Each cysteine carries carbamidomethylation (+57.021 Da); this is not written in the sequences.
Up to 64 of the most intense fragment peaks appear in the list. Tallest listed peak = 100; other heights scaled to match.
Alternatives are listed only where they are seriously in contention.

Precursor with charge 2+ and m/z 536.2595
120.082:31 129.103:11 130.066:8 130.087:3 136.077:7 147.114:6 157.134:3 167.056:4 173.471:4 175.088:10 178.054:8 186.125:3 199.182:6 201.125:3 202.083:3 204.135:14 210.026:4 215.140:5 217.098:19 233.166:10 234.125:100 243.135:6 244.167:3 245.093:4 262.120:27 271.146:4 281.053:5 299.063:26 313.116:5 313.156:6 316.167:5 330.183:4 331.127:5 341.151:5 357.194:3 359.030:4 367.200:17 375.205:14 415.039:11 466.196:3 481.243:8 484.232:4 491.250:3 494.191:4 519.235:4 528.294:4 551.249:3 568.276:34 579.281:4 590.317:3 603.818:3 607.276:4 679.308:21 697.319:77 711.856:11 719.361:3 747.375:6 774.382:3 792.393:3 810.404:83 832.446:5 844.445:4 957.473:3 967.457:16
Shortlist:
1. NFIESNYGK | 0.99
Mods: none; Theoretical neutral mass: 1070.5033 Da; Error: +1.1 ppm; Protein: DNA topoisomerase 1 (topA, Q1PYZ6); Location: 327-335; Species: Kuenenia stuttgartiensis; Neutral mass: 1070.504 Da
Peak assignments:
Imm-F 120.08
y1-H2O 129.10
y1-NH3 130.09
Imm-Y 136.08
y1 147.11
y2-H2O 186.13
SN internal 202.08
y2 204.14
IE-CO internal 215.14
a2 234.13
IE internal 243.14
b2-NH3 245.09
b2 262.12
ESN-H2O internal 313.12
ESN internal 331.13
b3-H2O 357.19
y3 367.20
b3 375.21
y4 481.24
ESNY internal 494.19
y5-NH3 551.25
y5 568.28
y6-H2O 679.31
y6 697.32
y7-H2O 792.39
y7 810.40
y8 957.47

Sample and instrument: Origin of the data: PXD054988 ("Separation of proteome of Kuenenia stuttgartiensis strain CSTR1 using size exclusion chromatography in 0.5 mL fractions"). Sample species: Candidatus Kuenenia stuttgartensis. Cell extract of the anammox bacterium Kuenenia stuttgartiensis strain CSTR1 was separated by size exclusion chromatography into 0.5 mL fractions. Each fraction and the crude extract were analysed by shotgun proteomics to map protein elution profiles. Conditions of this sample: run type: fraction series; strain: CSTR1; material: cell extract; extract: size exclusion fraction F4 (0.5 mL); fraction: F4. Peptides were produced with trypsin as the protease. Spectra were acquired by HCD fragmentation; the instrument was Orbitrap Fusion.